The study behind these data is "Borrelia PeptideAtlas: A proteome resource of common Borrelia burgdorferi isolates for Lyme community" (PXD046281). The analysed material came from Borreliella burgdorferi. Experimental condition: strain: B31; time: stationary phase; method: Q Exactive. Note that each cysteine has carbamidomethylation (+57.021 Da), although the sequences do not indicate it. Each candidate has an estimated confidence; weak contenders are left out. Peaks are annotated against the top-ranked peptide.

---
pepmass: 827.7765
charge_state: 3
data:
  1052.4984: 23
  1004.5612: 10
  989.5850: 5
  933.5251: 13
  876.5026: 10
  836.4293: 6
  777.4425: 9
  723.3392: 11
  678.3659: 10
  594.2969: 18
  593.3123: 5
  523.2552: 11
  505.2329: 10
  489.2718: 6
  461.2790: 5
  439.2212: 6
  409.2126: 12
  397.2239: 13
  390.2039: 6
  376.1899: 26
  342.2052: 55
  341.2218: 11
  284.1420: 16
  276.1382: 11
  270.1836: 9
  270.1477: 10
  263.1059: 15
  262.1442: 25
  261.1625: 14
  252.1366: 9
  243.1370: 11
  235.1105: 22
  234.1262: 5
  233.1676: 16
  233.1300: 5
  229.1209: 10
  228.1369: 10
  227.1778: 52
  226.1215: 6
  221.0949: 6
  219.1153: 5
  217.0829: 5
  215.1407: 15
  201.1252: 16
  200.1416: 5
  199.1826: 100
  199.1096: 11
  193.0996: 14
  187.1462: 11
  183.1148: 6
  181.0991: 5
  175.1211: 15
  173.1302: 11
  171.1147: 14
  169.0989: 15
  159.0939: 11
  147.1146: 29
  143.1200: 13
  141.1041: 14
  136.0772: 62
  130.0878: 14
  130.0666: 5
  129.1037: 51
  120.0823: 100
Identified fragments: none
Proposed peptides: not identified
Measured neutral mass: 2480.308 Da